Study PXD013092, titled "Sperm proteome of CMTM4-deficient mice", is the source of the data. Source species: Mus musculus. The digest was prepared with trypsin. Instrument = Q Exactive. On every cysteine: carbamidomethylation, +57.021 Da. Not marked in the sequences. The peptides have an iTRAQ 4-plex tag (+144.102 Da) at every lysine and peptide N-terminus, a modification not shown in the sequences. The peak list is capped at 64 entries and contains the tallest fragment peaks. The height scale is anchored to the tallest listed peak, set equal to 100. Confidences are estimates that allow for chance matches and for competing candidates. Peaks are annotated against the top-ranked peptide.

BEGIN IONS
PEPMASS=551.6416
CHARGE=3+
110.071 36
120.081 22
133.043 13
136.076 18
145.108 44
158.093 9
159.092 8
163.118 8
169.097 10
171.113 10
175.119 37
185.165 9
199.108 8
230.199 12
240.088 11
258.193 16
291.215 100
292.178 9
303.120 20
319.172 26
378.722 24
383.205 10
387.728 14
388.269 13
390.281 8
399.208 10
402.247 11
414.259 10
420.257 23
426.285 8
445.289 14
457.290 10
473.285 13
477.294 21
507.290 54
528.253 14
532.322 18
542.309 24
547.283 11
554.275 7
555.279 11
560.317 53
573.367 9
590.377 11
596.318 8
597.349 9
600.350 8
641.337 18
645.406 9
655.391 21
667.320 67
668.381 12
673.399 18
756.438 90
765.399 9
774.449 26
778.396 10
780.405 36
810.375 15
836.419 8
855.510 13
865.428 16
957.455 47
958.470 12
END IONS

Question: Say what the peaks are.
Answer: {"y1 +K": 291.215, "y2 +E": 420.257, "y3 +S": 507.290, "y4 +C": 667.320, "y5 +L": 780.405, "b1 +I": 258.193, "b3 +TN": 473.285, "b4 +S": 560.317, "b5 +L": 673.399, "b6 +T": 774.449, "y2-H2O": 402.247, "b4-H2O": 542.309, "b5-H2O": 655.391, "b6-H2O": 756.438, "b7-H2O": 855.510, "a1": 230.199, "a3": 445.289, "a4": 532.322, "a5": 645.406, "imm. C(cam)": 133.043, "whole tag": 145.108}

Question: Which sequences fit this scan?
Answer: ITNSLTVLCSEK (confidence 99%)